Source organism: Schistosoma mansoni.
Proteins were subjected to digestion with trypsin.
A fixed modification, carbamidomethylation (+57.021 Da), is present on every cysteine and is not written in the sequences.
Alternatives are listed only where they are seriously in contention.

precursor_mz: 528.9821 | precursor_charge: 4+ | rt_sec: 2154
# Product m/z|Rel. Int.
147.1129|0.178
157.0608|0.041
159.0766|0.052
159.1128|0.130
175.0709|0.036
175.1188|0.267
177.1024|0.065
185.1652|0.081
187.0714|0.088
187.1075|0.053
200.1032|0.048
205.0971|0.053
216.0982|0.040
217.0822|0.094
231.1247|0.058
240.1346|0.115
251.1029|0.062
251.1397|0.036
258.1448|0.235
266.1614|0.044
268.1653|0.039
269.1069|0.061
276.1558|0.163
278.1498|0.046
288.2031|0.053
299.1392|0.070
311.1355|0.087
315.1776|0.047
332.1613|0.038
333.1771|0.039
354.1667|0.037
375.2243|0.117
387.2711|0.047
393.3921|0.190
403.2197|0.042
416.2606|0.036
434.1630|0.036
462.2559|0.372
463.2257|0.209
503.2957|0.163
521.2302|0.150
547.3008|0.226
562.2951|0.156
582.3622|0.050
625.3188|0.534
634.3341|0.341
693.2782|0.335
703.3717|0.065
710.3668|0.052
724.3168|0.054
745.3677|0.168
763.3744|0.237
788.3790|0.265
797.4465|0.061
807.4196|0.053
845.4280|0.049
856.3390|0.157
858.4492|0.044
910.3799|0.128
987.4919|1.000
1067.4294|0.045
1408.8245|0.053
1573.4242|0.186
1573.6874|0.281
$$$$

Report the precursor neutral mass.
Subtract 1.00728 from the m/z and multiply the result by 4: 2111.899 Da.

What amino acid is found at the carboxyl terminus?
K (lysine).

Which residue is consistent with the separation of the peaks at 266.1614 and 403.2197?
They sit 137.0583 apart, and that matches histidine (H) (residue mass 137.0589).

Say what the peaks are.
147.11 y1; 276.16 y2; 375.22 y3; 462.26 y4; 625.32 y5; 788.38 y6; 266.16 b2; 403.22 b3; 258.14 y2-H2O; 910.38 b15-H2O^2+

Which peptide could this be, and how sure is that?
KHHMMGETDEEYYSVEK, 99%

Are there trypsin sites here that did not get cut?
Count: 1. Location: after K1.

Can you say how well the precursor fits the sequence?
theoretical_mz=528.9805; error=+3.0 ppm.